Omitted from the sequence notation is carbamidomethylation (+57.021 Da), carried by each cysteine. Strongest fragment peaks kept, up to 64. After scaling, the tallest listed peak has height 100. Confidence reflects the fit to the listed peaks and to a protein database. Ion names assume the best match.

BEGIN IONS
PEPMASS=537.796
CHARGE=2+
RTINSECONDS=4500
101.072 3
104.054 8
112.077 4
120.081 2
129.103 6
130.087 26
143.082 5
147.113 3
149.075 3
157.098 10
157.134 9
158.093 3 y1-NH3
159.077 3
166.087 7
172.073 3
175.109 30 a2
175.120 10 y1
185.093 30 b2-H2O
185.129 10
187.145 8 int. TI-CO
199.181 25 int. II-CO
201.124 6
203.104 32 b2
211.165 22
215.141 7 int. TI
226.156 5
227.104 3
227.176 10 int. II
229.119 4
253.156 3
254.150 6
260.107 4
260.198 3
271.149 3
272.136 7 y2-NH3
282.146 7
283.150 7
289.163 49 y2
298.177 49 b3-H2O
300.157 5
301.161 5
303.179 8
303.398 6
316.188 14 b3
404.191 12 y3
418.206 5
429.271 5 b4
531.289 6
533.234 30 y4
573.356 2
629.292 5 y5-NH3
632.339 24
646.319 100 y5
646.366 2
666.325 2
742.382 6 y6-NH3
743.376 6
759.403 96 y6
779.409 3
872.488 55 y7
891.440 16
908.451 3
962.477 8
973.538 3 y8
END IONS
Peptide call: TTIILEDNR
P(correct): 0.99
Elemental formula: C45H79N13O17 | Cleavages seen: 8 of 8 | Species: Drosophila melanogaster | Order not shown by the fragments: none

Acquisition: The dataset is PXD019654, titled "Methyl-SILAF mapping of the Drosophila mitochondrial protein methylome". The sample was taken from Drosophila melanogaster. Cleaved with trypsin. Fragmentation = HCD.